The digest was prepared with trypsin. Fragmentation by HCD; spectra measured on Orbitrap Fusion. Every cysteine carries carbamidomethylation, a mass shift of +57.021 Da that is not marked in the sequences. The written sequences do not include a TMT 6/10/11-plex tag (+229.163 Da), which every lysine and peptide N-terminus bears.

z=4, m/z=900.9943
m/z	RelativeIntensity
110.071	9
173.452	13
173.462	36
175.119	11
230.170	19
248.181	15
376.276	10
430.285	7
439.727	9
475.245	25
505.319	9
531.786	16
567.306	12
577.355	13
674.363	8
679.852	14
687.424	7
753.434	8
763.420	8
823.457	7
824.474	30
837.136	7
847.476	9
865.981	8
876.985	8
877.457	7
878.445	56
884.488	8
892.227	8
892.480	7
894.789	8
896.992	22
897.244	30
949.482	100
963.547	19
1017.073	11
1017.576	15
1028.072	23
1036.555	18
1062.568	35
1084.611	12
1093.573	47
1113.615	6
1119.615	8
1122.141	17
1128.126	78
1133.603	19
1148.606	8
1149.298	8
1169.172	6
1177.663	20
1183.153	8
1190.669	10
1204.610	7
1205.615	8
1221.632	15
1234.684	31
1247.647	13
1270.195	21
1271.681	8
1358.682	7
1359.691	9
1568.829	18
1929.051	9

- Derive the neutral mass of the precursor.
  3599.948 Da; that is (m/z − 1.00728) times 4.

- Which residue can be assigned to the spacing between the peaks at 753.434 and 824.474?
  gap=71.040; residue=alanine (A); residue mass=71.037

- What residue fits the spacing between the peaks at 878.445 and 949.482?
  Gap 71.037: alanine (A), residue mass 71.037.

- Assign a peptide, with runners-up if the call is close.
  SIFGEDALANVSIEKPIHQGPDAAVTGHIR (very strong, 99%)

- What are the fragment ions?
  175.119 = y1, 753.434 = y7, 824.474 = y8, 1036.555 = y10, 1093.573 = y11, 1221.632 = y12, 1358.682 = y13, 679.852 = y13++, 1568.829 = y15, 963.547 = y16++, 1028.072 = y17++, 1084.611 = y18++, 1128.126 = y19++, 1177.663 = y20++, 1234.684 = y21++, 823.457 = y21+++, 1270.195 = y22++, 430.285 = b2, 577.355 = b3, 763.420 = b5, 878.445 = b6, 949.482 = b7, 1062.568 = b8, 1133.603 = b9, 1247.647 = b10, 1017.073 = b15++, 1122.141 = b17++, 1190.669 = b18++, 1204.610 = y12-NH3, 1119.615 = y19-NH3++, 1113.615 = b17-NH3++, 687.424 = internal-SIEK, 110.071 = imm(H), 230.170 = cleaved tag, 1017.576 = b15++ isotope, 1205.615 = y12-NH3 isotope, 1359.691 = y13 isotope